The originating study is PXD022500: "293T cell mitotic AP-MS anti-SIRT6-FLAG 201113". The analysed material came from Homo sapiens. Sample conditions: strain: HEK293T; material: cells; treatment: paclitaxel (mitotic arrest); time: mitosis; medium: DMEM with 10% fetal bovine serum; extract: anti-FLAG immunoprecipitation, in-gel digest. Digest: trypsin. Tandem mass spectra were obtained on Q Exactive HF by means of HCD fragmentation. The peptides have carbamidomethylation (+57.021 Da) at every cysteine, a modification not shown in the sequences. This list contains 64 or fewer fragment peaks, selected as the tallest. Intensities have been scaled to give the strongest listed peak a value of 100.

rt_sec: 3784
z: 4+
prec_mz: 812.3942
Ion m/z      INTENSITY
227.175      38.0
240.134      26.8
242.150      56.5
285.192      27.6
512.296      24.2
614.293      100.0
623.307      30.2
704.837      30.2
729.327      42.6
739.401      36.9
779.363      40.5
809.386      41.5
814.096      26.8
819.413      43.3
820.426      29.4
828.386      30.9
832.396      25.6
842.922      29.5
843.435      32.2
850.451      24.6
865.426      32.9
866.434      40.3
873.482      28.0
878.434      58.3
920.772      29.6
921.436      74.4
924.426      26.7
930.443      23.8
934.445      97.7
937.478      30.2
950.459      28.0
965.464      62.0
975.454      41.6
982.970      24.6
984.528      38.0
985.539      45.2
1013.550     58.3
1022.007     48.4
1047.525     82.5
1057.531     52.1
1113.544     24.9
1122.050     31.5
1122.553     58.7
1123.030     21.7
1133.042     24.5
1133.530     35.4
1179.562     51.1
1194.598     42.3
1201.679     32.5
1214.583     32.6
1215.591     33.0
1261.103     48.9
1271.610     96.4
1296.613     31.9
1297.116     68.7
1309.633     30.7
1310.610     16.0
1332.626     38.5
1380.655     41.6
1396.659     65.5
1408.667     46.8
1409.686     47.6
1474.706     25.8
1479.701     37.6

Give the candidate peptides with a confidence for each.
LAGASSPAAYDEALAELHAHGPAAFVDYFER
Assignment confidence: confident, 99%
Also possible: -

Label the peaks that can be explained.
y4 = 614.293, y5 = 729.327, y6 = 828.386, y7 = 975.454, y10 = 1214.583, y11 = 1271.610, y12 = 1408.667, y12 2+ = 704.837, y13 = 1479.701, y15 2+ = 865.426, y17 2+ = 965.464, y18 2+ = 1022.007, y19 2+ = 1057.531, y20 2+ = 1122.050, y21 2+ = 1179.562, y22 2+ = 1261.103, y23 2+ = 1296.613, y25 2+ = 1380.655, y25 3+ = 920.772, b3 = 242.150, b27 3+ = 878.434, y16-NH3 2+ = 921.436, y20-NH3 2+ = 1113.544, PAA internal = 240.134, y20 2+ isotope = 1122.553, y10 isotope = 1215.591, y23 2+ isotope = 1297.116